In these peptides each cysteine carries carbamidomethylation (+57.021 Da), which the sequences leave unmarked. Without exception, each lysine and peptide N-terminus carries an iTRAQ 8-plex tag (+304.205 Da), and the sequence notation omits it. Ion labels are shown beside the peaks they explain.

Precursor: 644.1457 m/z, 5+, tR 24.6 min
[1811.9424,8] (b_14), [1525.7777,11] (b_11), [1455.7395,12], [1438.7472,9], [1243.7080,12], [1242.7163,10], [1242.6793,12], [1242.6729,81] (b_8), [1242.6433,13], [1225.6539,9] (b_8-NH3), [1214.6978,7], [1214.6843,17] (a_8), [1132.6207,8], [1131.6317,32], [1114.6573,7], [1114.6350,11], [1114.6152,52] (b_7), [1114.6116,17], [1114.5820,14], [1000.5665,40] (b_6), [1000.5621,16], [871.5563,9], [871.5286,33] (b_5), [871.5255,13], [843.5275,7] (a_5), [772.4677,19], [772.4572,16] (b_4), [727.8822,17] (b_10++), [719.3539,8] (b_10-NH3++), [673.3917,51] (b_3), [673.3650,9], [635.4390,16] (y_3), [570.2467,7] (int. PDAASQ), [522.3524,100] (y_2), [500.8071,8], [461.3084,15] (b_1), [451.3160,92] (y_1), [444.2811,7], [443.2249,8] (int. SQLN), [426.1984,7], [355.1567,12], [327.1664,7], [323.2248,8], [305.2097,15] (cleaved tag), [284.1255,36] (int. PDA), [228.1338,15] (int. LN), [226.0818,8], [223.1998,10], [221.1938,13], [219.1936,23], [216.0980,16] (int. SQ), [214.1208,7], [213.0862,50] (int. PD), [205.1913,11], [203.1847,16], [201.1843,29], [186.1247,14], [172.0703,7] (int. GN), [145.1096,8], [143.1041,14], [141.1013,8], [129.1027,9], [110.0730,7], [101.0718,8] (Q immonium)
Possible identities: {"RPDVVENQPDAASQLNVDASGNLAK": "almost certain, 99%"}
Formula: C122[13C]14H226N40[15N]2O47
Monoisotopic mass: 3215.6996 Da
Mass error: -2.3 ppm
Intensity explained: 62%
Bonds covered: 13 of 24
Neutral mass: 3215.692 Da

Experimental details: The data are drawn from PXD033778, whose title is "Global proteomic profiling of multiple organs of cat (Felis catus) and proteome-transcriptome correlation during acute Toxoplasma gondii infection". The sample comes from Felis catus. Sample conditions: time: 7 days post-infection. The digestion used trypsin. Source instrument: TripleTOF 5600.